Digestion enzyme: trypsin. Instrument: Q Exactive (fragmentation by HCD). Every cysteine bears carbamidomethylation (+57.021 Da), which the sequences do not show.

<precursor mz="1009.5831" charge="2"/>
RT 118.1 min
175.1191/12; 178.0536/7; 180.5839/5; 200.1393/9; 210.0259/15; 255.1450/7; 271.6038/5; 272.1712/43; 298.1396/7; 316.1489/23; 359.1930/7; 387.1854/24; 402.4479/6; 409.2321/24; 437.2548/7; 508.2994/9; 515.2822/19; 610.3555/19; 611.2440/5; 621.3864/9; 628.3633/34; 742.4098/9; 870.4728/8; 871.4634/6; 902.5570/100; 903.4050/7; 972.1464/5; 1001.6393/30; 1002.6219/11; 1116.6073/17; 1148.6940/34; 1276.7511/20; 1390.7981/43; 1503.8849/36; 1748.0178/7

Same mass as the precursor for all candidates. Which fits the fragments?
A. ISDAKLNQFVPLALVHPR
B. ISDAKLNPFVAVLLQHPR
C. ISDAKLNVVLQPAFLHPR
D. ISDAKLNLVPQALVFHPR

A

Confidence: confident
Peak annotations: 175.1191 y1, 200.1393 internal-AK, 255.1450 y2-NH3, 272.1712 y2, 298.1396 b3-H2O, 316.1489 b3, 359.1930 a4, 387.1854 b4, 409.2321 y3, 508.2994 y4, 515.2822 b5, 610.3555 b6-H2O, 621.3864 y5, 628.3633 b6, 742.4098 b7, 870.4728 b8, 902.5570 y8, 1001.6393 y9, 1116.6073 b10, 1148.6940 y10, 1276.7511 y11, 1390.7981 y12, 1503.8849 y13